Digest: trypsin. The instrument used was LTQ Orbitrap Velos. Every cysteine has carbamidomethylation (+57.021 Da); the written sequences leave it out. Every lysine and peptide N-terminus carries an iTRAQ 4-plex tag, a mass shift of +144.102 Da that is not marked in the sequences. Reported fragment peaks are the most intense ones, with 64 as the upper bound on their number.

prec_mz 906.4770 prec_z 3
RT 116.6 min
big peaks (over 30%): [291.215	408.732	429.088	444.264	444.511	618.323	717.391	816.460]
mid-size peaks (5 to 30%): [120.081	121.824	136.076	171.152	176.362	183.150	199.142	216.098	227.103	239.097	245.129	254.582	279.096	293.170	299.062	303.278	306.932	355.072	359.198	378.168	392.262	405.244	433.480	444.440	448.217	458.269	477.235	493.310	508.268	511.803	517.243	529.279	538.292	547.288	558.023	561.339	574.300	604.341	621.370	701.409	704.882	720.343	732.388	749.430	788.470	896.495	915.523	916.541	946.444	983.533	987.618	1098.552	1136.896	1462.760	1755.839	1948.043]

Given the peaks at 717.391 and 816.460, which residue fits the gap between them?
They sit 99.069 apart, and that matches valine (V) (residue mass 99.068).

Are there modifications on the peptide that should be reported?
Modifications to report: none.

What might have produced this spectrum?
{"DSTVAVVVYDITNVNSFQQTTK": "99%"}

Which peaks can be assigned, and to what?
mz,ion
120.081,immonium F
136.076,immonium Y
199.142,internal VV
216.098,internal TN
279.096,internal YD
291.215,y1
378.168,internal VYD
392.262,y2
448.217,b3
477.235,internal VVYD
493.310,y3
529.279,b4-H2O
547.288,b4
604.341,y4-NH3
618.323,b5
621.370,y4
717.391,b6
749.430,y5
788.470,a7
816.460,b7
896.495,y6
915.523,b8
983.533,y7